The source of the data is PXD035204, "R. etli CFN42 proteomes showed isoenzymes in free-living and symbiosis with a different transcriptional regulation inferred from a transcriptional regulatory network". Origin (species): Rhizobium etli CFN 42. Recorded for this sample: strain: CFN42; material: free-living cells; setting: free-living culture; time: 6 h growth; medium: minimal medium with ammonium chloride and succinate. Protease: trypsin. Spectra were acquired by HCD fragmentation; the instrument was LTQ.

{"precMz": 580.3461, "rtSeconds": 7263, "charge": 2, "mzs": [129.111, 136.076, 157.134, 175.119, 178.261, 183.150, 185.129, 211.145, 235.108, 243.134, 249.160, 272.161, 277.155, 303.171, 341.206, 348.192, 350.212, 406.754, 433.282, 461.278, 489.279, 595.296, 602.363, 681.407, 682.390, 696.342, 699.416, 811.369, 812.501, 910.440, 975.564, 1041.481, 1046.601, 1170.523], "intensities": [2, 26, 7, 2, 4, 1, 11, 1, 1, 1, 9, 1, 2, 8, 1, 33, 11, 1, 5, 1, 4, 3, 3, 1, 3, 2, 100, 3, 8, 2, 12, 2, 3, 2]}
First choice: LAYIPLTVNR
Probability correct: 99%
Mods: none
Calculated mass: 1158.6761 Da
Matched intensity: 89%
Backbone bonds with an ion: 7 of 9
From protein: Phosphomethylpyrimidine synthase (thiC, Q2K206)
Protein's organism: Rhizobium etli
Measured neutral mass: 1158.678 Da
Labelled peaks: 175.119 is y1, 489.279 is y4, 602.363 is y5, 699.416 is y6, 350.212 is y6(2+), 812.501 is y7, 406.754 is y7(2+), 975.564 is y8, 1046.601 is y9, 185.129 is b2, 348.192 is b3, 461.278 is b4, 681.407 is y6-18, 682.390 is y6-17, 341.206 is y6-18(2+), 157.134 is a2, 433.282 is a4, 183.150 is internal IP-28, 211.145 is internal IP, 235.108 is internal AY, 249.160 is internal YI-28, 277.155 is internal YI, 136.076 is Y immonium
Probable second peptide in the scan: LATGLLEMVDTPHGER (3+, m/z 580.30): 595.296 is y5, 696.342 is y6, 811.369 is y7, 910.440 is y8, 1041.481 is y9, 1170.523 is y10